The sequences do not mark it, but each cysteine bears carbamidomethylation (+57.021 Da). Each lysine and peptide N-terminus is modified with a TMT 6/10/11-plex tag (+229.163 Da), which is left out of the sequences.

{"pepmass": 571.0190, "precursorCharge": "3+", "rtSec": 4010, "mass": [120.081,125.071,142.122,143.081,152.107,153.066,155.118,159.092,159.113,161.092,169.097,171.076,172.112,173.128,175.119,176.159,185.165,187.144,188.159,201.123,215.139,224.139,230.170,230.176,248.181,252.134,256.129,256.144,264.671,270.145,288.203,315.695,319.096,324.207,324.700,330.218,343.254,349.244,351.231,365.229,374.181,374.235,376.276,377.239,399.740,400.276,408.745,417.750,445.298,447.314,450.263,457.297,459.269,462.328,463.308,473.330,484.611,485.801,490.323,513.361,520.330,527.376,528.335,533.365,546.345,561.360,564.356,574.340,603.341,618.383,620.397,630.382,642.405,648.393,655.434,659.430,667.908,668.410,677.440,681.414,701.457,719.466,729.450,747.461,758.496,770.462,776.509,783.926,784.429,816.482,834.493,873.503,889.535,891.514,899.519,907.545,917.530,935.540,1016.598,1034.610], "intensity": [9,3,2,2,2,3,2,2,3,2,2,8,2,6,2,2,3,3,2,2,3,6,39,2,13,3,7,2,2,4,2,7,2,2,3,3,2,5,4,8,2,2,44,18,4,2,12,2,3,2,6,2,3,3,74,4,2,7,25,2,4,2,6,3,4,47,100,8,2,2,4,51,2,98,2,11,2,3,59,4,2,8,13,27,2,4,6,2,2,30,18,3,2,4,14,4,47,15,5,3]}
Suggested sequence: FLASVSTVLTSK, 99%
PTMs: only the fixed ones | Formula: C73[13C]8H137N15[15N]2O22 | Explained intensity: 78% | Cleavages seen: 11 of 11
Identified fragments: 376.276 -> y1, 463.308 -> y2, 564.356 -> y3, 677.440 -> y4, 776.509 -> y5, 667.908 -> y11^2+, 377.239 -> b1, 490.323 -> b2, 561.360 -> b3, 648.393 -> b4, 747.461 -> b5, 834.493 -> b6, 935.540 -> b7, 1034.610 -> b8, 445.298 -> y2-H2O, 546.345 -> y3-H2O, 659.430 -> y4-H2O, 330.218 -> y4-H2O^2+, 758.496 -> y5-H2O, 630.382 -> b4-H2O, 729.450 -> b5-H2O, 816.482 -> b6-H2O, 917.530 -> b7-H2O, 1016.598 -> b8-H2O, 349.244 -> a1, 462.328 -> a2, 533.365 -> a3, 620.397 -> a4, 719.466 -> a5, 907.545 -> a7, 173.128 -> internal-TV-CO, 187.144 -> internal-LT-CO, 201.123 -> internal-TV, 215.139 -> internal-LT, 120.081 -> imm(F), 230.170 -> cleaved tag, 668.410 -> y11^2+ isotope

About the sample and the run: Origin (species): Rattus norvegicus. Recorded for this sample: material: whole brain. Cleaved with trypsin. Setup: Orbitrap Fusion, HCD.